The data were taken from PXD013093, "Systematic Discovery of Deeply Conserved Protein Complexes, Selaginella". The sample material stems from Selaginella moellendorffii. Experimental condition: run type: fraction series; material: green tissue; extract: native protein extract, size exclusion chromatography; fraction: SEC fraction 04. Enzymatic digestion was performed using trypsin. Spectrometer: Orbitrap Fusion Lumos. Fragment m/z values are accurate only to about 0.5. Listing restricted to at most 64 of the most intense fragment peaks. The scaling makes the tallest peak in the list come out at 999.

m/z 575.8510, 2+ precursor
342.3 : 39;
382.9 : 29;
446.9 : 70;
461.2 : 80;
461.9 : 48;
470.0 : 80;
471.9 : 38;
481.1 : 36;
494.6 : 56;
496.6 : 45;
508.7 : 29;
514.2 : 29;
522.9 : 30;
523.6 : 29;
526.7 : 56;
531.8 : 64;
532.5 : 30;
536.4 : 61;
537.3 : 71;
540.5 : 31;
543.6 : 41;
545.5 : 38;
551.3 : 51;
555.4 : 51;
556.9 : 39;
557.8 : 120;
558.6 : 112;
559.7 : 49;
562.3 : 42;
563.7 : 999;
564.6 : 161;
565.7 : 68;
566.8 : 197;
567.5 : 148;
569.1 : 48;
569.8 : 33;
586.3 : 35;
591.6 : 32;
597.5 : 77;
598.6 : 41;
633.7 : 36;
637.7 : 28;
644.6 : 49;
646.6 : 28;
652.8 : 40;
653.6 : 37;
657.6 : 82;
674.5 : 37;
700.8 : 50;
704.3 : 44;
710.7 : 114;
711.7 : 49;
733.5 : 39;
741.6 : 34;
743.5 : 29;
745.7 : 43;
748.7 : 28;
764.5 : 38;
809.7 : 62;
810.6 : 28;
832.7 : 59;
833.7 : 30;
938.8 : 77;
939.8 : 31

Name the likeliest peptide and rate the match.
1. VLEVLTHLAR (99%)

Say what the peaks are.
- precursor-H2O(2+), 566.8
- y6, 710.7
- y8(2+), 470.0
- y5, 597.5
- y8, 938.8
- y7, 809.7
- y6 iso1, 711.7
- y4, 496.6
- y8 iso1, 939.8
- b6-H2O, 637.7
- y7 iso1, 810.6